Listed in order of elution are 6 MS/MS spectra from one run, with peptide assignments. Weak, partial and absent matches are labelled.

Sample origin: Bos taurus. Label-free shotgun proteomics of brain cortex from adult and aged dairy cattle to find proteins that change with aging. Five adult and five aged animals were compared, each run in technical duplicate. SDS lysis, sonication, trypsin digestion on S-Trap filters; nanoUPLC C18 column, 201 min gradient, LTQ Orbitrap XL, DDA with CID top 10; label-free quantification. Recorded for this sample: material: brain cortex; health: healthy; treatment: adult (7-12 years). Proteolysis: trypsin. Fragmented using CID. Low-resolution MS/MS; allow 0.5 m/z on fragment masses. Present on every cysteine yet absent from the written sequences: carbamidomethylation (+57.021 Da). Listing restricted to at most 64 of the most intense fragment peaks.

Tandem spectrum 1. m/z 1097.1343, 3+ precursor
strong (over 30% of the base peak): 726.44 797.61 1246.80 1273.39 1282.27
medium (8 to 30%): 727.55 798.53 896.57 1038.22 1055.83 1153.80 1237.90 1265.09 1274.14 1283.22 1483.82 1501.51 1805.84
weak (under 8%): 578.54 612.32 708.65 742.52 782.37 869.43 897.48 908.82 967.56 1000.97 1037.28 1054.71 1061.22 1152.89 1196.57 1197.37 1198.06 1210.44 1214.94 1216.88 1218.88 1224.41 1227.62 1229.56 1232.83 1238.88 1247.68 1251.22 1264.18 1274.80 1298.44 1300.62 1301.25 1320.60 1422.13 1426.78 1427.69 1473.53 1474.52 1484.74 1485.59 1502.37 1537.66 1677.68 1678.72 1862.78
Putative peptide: GHCQEGLCLCEEGFQGPDCSAVAPPEDLR isolated at M+1
Match confidence: more likely than not
Competing matches: GHCQEGLCLCEEGFQ[Deamidated]GPDCSAVAPPEDLR - less likely
The 1 Da shift has two readings: isotope or deamidation.
Protein match: Tenascin-R (TNR, E1BKN2)
Fragment matches (best match): 612.32 (b5), 726.44 (y6), 727.55 (y6 13C), 742.52 (y14²⁺), 782.37 (b7), 797.61 (y7), 798.53 (y7 13C), 896.57 (y8), 897.48 (y8 13C), 908.82 (y17²⁺), 967.56 (y9), 1038.22 (b18²⁺), 1054.71 (y10), 1055.83 (b9), 1237.90 (b22-H2O²⁺), 1246.80 (b22²⁺), 1273.39 (b23-H2O²⁺), 1282.27 (b23²⁺), 1426.78 (y13), 1473.53 (b12), 1483.82 (y14), 1484.74 (y14 13C), 1501.51 (b27²⁺), 1677.68 (b14), 1678.72 (b14 13C), 1805.84 (b15), 1862.78 (b16)

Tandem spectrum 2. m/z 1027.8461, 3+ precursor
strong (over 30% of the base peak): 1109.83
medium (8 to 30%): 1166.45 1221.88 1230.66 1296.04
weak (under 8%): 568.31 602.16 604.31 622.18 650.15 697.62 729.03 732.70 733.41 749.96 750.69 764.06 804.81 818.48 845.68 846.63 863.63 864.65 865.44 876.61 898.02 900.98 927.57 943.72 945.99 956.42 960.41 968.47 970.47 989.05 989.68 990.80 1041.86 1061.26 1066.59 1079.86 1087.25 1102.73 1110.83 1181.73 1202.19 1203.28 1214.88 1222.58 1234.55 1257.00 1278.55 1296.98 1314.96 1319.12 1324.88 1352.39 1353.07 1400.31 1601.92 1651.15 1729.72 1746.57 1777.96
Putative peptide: VDYIMQLPVPMDAALN[Deamidated]KEELLEYEEK
Match confidence: more likely than not
Fragment matches: 568.31 (y4), 764.06 (b14-H2O²⁺), 863.63 (b7), 864.65 (b7 13C), 1109.83 (y19²⁺), 1166.45 (y20²⁺), 1221.88 (y21-H2O²⁺), 1230.66 (y21²⁺), 1296.04 (y22²⁺)

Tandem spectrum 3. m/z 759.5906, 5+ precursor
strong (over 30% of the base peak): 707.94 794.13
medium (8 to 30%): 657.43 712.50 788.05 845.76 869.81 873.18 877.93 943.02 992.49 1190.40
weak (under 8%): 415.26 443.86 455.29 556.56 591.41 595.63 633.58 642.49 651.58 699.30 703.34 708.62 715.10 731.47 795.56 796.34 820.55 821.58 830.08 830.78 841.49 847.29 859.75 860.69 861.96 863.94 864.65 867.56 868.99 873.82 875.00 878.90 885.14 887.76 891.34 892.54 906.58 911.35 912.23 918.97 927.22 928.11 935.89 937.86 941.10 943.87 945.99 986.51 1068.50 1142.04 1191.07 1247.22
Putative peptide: DGIEPGHIPGTINIPFTDFLTEDGLEKSPEEIRR isolated at M+1
Match confidence: highly likely
Chemical formula: C168H262N44O56; Protein match: Sulfurtransferase (MPST, A0A3Q1M9D2)
Fragment matches: 415.26 (b4), 657.43 (y11²⁺), 707.94 (b14²⁺), 712.50 (y18³⁺), 794.13 (y20³⁺), 869.81 (y22³⁺), 992.49 (y26³⁺), 1190.40 (y20²⁺)

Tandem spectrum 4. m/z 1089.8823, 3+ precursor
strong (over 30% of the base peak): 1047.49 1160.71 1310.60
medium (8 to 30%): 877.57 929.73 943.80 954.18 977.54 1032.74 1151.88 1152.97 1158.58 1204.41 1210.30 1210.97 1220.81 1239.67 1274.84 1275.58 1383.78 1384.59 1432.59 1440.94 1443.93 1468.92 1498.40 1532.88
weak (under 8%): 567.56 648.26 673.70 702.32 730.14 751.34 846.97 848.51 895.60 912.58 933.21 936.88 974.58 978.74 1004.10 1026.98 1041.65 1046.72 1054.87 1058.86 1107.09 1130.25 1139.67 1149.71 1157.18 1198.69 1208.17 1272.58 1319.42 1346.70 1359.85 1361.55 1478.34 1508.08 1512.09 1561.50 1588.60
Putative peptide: GLTDNFAEVQVSVVDCPDLTKEPFTFPIK isolated at M+1
Match confidence: more likely than not
Competing matches: GLTDNFAEVQ[Deamidated]VSVVDCPDLTKEPFTFPIK - less likely; GLTDN[Deamidated]FAEVQVSVVDCPDLTKEPFTFPIK - less likely
Fragment matches (best match): 648.26 (b6), 702.32 (b7-NH3), 846.97 (y14²⁺), 848.51 (b8), 954.18 (y16²⁺), 1047.49 (y18²⁺), 1151.88 (y20-H2O²⁺), 1160.71 (y20²⁺), 1210.30 (y21²⁺), 1274.84 (y22²⁺), 1310.60 (y23²⁺), 1383.78 (y24²⁺), 1440.94 (y25²⁺), 1498.40 (y26²⁺), 1532.88 (y13)

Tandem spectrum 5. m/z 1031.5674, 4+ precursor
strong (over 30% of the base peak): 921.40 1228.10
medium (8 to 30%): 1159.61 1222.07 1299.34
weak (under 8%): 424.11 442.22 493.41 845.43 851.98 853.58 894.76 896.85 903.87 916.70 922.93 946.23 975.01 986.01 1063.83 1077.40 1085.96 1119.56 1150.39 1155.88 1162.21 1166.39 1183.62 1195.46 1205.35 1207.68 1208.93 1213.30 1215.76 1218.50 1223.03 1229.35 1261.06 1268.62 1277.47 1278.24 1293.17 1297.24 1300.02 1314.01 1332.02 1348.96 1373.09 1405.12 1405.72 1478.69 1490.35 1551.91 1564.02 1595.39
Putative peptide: QVDVPTQTGAFGILAAHVPTLQVLRPGLVVVHAEDGTTSK isolated at M+1
Match confidence: less likely
Competing matches: QVDVPTQTGAFGILAAHVPTLQ[Deamidated]VLRPGLVVVHAEDGTTSK - less likely; QVDVPTQTGAFGILAAHVPTLQVLR[Deamidated]PGLVVVHAEDGTTSK - less likely
Fragment matches (best match): 424.11 (b4-H2O), 1159.61 (y22²⁺), 1208.93 (y23²⁺), 1222.07 (y36-H2O³⁺ or y36-NH3³⁺), 1228.10 (y36³⁺), 1261.06 (y37³⁺), 1277.47 (y24²⁺), 1299.34 (y38³⁺)

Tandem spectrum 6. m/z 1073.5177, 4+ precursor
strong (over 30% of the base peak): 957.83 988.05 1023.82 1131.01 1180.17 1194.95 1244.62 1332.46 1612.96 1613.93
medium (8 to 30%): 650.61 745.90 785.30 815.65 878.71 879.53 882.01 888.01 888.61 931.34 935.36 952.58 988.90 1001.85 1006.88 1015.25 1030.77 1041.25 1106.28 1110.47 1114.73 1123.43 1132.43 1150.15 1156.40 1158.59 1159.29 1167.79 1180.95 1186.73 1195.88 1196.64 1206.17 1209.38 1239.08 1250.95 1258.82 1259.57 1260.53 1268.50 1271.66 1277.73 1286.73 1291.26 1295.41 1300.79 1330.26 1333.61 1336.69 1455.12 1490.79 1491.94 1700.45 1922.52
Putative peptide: SFNIVDIKPANMEELTEVITAAEFHPNSCNTFVYSSSK isolated at M+1
Match confidence: about even
Competing matches: SFN[Deamidated]IVDIKPANMEELTEVITAAEFHPNSCNTFVYSSSK - less likely; SFNIVDIKPAN[Deamidated]MEELTEVITAAEFHPNSCNTFVYSSSK - less likely
Fragment matches (best match): 745.90 (y13²⁺), 888.01 (y15²⁺), 952.58 (y16²⁺), 988.05 (y17²⁺), 1023.82 (y18²⁺), 1123.43 (b20²⁺), 1131.01 (y20²⁺), 1158.59 (b21²⁺ or b31³⁺), 1180.17 (y21²⁺), 1244.62 (y22²⁺), 1258.82 (b23²⁺), 1295.41 (y23²⁺), 1332.46 (b24²⁺), 1490.79 (y13), 1491.94 (y13 13C)